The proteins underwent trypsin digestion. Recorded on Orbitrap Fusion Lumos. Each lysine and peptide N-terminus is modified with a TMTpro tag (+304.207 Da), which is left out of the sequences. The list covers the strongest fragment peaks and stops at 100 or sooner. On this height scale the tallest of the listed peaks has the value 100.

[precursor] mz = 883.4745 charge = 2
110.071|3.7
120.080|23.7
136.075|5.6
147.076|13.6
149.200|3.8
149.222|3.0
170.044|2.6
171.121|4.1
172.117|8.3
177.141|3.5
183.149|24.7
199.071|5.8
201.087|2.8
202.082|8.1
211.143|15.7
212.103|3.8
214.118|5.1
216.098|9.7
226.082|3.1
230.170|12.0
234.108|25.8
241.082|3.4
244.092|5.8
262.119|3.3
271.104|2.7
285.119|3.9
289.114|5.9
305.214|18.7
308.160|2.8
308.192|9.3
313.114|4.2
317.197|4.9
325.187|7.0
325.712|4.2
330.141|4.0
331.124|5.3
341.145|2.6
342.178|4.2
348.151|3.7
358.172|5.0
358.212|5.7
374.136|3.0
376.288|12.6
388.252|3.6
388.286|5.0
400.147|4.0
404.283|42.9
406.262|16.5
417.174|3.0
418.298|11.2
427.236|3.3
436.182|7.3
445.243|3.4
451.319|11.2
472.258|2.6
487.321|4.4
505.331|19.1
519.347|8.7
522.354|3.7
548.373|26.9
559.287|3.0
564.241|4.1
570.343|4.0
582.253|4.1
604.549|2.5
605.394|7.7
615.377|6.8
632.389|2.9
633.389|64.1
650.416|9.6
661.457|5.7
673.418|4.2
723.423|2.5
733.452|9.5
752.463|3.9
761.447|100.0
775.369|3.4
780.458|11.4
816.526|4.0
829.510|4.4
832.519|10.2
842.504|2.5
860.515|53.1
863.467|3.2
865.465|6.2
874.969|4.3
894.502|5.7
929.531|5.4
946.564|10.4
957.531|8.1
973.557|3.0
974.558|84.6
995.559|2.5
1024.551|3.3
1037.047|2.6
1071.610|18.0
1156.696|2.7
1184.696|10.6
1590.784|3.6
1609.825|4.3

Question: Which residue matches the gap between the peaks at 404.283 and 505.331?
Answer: Measured gap 101.048 versus residue mass 101.048: a match to threonine (T).

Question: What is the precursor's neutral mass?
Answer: 1764.934 Da, calculated as (m/z − 1.00728) × 2.

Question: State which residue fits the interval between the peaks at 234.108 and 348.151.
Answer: Here the gap is 114.043, a match for asparagine (N) with its residue mass of 114.043.

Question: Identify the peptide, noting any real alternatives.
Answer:
  VTQQVNPIFSNSQ, 99%

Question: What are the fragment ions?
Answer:
761.45	b4
974.56	b6
633.39	b3
860.52	b5
404.28	b1
234.11	y2
183.15	int PI-CO
120.08	F immonium
505.33	b2
305.21	tag ion
1071.61	b7
211.14	int PI
147.08	y1
376.29	a1
1184.70	b8
946.56	a6
832.52	a5
216.10	y2-H2O
733.45	a4
202.08	int SN
957.53	b6-NH3
605.39	a3
436.18	int FSNS
325.19	int NPI
615.38	b3-H2O
289.11	int SNS
358.21	int PIF
331.12	y3-NH3
214.12	int VN
358.17	int TQQ
487.32	b2-H2O
342.18	int QVN
564.24	y5-H2O
582.25	y5
330.14	y3-H2O
212.10	int NP
348.15	y3
445.24	int PIFS
775.37	y7-NH3
417.17	y4-H2O
559.29	int PIFSN
1156.70	a8
271.10	int SNS-H2O
472.26	int NPIF
842.50	b5-H2O

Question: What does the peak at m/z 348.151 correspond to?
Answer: For m/z 348.151, the assignment is y3: the last 3 residues (NSQ), charge 1+.

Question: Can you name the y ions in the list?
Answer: y1, y2, y3 and y5.

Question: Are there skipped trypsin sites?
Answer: It has none.